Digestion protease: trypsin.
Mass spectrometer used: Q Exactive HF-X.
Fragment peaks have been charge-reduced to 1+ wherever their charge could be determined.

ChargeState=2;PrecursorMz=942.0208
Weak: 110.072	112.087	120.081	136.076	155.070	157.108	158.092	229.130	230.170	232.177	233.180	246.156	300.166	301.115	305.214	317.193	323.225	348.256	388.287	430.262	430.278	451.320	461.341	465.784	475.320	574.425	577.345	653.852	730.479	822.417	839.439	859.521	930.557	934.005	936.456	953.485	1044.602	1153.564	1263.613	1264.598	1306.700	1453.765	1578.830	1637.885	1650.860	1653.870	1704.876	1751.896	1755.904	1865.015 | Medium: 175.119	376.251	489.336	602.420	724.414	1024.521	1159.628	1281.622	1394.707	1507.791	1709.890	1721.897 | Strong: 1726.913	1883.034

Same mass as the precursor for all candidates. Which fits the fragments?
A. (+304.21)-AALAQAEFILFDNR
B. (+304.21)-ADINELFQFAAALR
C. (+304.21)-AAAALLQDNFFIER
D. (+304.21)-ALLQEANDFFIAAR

It is D, (+304.21)-ALLQEANDFFIAAR. Series b and y, matched ions: 3 for A, 5 for B, 3 for C and 24 for D.

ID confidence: confident, 99%
Fragment ions: [(112.09, "immonium R-NH3"), (120.08, "immonium F"), (157.11, "y1-H2O"), (158.09, "y1-NH3"), (175.12, "y1"), (229.13, "y2-NH3"), (246.16, "y2"), (300.17, "y3-NH3"), (301.12, "int AND"), (305.21, "cleaved tag"), (317.19, "y3"), (348.26, "a1"), (376.25, "b1"), (430.28, "y4"), (461.34, "a2"), (489.34, "b2"), (574.43, "a3"), (577.35, "y5"), (602.42, "b3"), (724.41, "y6"), (730.48, "b4"), (822.42, "y7-NH3"), (839.44, "y7"), (859.52, "b5"), (930.56, "b6"), (936.46, "y8-NH3"), (953.49, "y8"), (1024.52, "y9"), (1044.60, "b7"), (1153.56, "y10"), (1159.63, "b8"), (1263.61, "y11-H2O"), (1264.60, "y11-NH3"), (1281.62, "y11"), (1306.70, "b9"), (1394.71, "y12"), (1453.77, "b10"), (1507.79, "y13"), (1637.89, "b12"), (1883.03, "precursor")]